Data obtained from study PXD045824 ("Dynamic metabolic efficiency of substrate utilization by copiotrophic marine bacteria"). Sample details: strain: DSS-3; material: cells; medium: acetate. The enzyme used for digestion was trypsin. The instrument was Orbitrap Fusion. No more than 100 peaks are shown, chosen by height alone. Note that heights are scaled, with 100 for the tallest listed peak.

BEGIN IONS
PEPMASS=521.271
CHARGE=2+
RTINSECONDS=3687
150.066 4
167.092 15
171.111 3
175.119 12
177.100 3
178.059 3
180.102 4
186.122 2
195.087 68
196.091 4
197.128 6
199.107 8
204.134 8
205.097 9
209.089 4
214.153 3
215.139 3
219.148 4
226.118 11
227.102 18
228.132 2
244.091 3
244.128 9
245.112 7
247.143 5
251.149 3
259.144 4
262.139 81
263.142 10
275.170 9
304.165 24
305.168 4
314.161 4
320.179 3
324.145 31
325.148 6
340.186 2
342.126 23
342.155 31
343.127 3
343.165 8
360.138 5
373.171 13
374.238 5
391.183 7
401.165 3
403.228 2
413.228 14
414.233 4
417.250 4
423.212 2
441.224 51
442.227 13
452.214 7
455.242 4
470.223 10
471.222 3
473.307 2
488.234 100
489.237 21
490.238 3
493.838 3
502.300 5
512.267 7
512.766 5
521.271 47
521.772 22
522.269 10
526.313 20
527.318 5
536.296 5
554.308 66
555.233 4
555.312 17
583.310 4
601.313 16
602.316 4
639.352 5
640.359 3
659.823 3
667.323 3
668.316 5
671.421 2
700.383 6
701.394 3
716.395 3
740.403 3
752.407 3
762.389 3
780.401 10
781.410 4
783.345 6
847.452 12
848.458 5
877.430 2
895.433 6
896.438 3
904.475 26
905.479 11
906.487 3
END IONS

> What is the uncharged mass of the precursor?
1040.527 Da, from (m/z − 1.00728) × 2.

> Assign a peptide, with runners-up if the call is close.
HGFVLPEDK
Est. probability: 99%

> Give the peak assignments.
488.234 is y4; 262.139 is y2; 195.087 is b2; 554.308 is b5; 441.224 is b4; 521.271 is prec++; 342.155 is b3; 324.145 is b3-H2O; 904.475 is y8; 304.165 is int. GFV; 521.772 is prec++ 13C; 526.313 is a5; 227.102 is int. PE; 555.312 is b5 13C; 601.313 is y5; 167.092 is a2; 413.228 is a4; 373.171 is y3-H2O; 442.227 is b4 13C; 847.452 is y7; 905.479 is y8 13C; 470.223 is y4-H2O; 780.401 is b7; 522.269 is prec++ 13C2; 263.142 is y2 13C; 244.128 is y2-H2O; 205.097 is int. GF; 199.107 is int. PE-CO; 391.183 is y3; 512.267 is prec-H2O++; 245.112 is y2-NH3; 700.383 is y6; 895.433 is b8; 325.148 is b3-H2O 13C; 536.296 is b5-H2O; 247.143 is int. FV; 527.318 is a5 13C; 848.458 is y7 13C; 512.766 is prec-H2O++ 13C; 417.250 is int. GFVL; 414.233 is a4 13C; 196.091 is b2 13C; 583.310 is y5-H2O; 219.148 is int. FV-CO; 314.161 is a3; 305.168 is int. GFV 13C; 781.410 is b7 13C; 602.316 is y5 13C; 209.089 is int. PE-H2O; 752.407 is a7; 471.222 is y4-H2O 13C; 762.389 is b7-H2O; 177.100 is int. GF-CO; 896.438 is b8 13C; 906.487 is y8 13C2; 423.212 is b4-H2O; 340.186 is int. LPE
Probable second peptide in the scan: LM(+15.99)DLGC(+57.02)YR/2 at m/z 522.24, with 175.119 is y1; 489.237 is b4; 555.233 is y4; 668.316 is y5; 783.345 is y6